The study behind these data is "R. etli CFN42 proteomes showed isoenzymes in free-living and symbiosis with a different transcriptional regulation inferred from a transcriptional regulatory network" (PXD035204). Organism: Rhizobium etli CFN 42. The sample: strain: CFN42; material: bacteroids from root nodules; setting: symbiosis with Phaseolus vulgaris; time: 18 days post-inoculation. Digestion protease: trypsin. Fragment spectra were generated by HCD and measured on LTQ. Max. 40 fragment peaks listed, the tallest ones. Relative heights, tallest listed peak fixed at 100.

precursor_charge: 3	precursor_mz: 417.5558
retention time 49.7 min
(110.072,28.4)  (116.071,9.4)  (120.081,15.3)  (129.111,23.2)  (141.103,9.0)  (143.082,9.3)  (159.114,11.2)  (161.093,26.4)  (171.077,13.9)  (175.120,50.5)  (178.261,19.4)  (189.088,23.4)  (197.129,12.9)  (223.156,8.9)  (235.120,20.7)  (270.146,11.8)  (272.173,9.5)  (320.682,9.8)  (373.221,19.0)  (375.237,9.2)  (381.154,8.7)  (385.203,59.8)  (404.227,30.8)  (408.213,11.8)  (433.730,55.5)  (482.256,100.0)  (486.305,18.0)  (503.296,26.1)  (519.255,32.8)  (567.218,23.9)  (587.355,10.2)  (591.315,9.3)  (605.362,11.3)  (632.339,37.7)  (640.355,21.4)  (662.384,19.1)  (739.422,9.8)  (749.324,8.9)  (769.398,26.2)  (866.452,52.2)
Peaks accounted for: 110.072 Imm-H, 161.093 a2, 171.077 b2-H2O, 175.120 y1, 189.088 b2, 197.129 internal-VP, 235.120 internal-PH, 270.146 b3-H2O, 404.227 y4, 433.730 y8(2+), 519.255 y5, 632.339 y6, 769.398 y7, 866.452 y8
Best match: TSVPPHIDAGTR, 99%
Calculated monoisotopic mass: 1249.6415 Da; Mass error: +3.3 ppm; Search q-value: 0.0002; Neutral mass: 1249.646 Da; Order taken from the database: T1-S2, V3-P4, A9-T11